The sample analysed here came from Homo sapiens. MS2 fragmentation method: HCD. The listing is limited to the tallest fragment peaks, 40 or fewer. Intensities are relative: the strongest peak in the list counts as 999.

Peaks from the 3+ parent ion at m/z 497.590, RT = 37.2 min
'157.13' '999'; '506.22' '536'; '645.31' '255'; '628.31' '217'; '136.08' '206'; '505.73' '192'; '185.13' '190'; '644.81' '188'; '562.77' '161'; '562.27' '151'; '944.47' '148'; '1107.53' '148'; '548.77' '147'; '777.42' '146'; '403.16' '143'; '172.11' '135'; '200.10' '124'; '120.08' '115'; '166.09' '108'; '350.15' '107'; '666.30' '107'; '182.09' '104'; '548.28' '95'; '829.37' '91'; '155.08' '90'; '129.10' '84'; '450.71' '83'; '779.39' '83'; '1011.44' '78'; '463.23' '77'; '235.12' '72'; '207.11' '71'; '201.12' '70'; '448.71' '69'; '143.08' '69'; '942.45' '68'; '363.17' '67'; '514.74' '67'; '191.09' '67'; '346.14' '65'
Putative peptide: AIQAYGMKPHDIF
Confidence in the match: high, 90%
PTMs: none; Elemental formula: C69H103N17O18S; Explained intensity: 53%; Bond coverage: 5 of 12; Source protein: Calponin-3 (CNN3, Q15417); Location: 92-104; Residues the ladder does not order: A1-I2, Q3-A4, G6-K8, P9-I12
What each peak is:
ion	m/z
y1	166.09
y5	628.31
y8	944.47
y9	1107.53
b2	185.13
y11-H2O 2+	644.81
y11-NH3 2+	645.31
a2	157.13
int QA-CO	172.11
int QA	200.10
int PH	235.12
int PHD	350.15
int QAY	363.17
int PHDI	463.23
F immonium	120.08
Y immonium	136.08